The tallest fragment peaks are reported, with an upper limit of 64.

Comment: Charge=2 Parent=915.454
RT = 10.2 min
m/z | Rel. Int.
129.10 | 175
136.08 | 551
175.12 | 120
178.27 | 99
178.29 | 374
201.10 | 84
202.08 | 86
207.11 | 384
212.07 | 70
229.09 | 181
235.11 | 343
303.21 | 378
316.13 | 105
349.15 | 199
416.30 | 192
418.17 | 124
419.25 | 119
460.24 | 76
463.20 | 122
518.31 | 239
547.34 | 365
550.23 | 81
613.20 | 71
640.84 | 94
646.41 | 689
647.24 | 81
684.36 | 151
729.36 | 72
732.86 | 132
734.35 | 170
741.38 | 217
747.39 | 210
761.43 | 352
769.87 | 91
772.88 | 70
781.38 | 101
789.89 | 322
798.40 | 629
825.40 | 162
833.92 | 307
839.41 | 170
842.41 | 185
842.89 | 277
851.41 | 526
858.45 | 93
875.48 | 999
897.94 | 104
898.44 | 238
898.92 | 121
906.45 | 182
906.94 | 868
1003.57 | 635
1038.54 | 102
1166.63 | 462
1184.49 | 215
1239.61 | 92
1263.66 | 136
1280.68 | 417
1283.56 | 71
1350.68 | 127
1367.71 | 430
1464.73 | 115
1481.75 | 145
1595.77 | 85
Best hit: YANNSNYKNDVMIRK
How sure: secure
PTMs: none
Calculated mass: 1828.8890 Da
Bond coverage: 14 of 14
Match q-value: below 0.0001
Neutral mass: 1828.893 Da
Order not shown by the fragments: none
Peak annotations: 875.48 y7 | 906.94 precursor-NH3 2+ | 646.41 y5 | 1003.57 y8 | 798.40 y13 2+ | 136.08 imm(Y) | 1166.63 y9 | 1367.71 y11 | 1280.68 y10 | 207.11 a2 | 303.21 y2 | 547.34 y4 | 761.43 y6 | 235.11 b2 | 789.89 y13-NH3 2+ | 833.92 y14 2+ | 741.38 y12 2+ | 1184.49 b10 | 349.15 b3 | 416.30 y3 | 842.41 b14 2+ | 906.45 precursor-H2O 2+ | 229.09 internal NN | 129.10 y1-H2O | 825.40 y14-NH3 2+ | 684.36 y11 2+ | 1481.75 y12 | 1263.66 y10-NH3 | 732.86 y12-NH3 2+ | 1350.68 y11-NH3 | 463.20 b4 | 1464.73 y12-NH3 | 316.13 internal NNS | 640.84 y10 2+ | 858.45 y7-NH3 | 202.08 internal NS | 201.10 internal NN-CO | 647.24 b6-NH3 | 550.23 b5 | 1283.56 b11

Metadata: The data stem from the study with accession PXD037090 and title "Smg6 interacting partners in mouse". Taxon: Mus musculus. Digestion of the proteins employed trypsin. Tandem mass spectra were obtained on LTQ Orbitrap Elite by means of HCD fragmentation.